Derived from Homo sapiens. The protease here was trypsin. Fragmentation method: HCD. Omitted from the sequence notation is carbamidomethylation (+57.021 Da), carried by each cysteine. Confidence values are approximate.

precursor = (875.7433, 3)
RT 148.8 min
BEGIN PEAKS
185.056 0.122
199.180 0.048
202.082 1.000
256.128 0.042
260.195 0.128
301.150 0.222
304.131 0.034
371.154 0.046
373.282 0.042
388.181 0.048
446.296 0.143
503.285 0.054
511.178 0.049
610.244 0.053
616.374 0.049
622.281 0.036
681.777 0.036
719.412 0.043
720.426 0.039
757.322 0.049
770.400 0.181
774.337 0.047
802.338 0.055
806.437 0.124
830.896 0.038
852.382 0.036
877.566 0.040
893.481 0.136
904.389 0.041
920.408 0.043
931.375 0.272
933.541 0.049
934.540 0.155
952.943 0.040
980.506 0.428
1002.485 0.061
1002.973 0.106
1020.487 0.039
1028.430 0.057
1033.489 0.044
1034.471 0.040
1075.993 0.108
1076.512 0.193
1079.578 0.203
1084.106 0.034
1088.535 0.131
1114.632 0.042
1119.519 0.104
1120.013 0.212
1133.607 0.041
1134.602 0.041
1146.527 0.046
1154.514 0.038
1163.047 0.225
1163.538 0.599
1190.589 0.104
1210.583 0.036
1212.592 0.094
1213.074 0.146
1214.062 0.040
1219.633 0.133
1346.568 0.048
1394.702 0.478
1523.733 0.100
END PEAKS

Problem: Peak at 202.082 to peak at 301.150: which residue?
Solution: A difference of 99.068 is observed; it matches valine (V), residue mass 99.068.

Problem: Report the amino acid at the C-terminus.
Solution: Lysine, symbol K.

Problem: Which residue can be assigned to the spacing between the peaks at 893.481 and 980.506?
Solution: They sit 87.025 apart, and that matches serine (S) (residue mass 87.032).

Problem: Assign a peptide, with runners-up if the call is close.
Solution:
- SNVSSFVDEHEPSMVSSSCISVIK (0.99)

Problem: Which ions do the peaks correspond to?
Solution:
- b2-NH3, 185.056
- b2, 202.082
- y2, 260.195
- b3, 301.150
- b4-NH3, 371.154
- b4, 388.181
- y4, 446.296
- DEHE internal, 511.178
- b6, 622.281
- y6, 719.412
- y7, 806.437
- y15++, 830.896
- y8, 893.481
- y17++, 952.943
- y9, 980.506
- y18++, 1002.485
- y19++, 1075.993
- y10, 1079.578
- y20++, 1119.519
- y20++ 13C, 1120.013
- y21-NH3++, 1154.514
- y21++, 1163.047
- y22++, 1212.592
- y13, 1394.702
- y14, 1523.733

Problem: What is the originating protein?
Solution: Nuclear factor interleukin-3-regulated protein (NFIL3, Q16649), residues 157 to 180.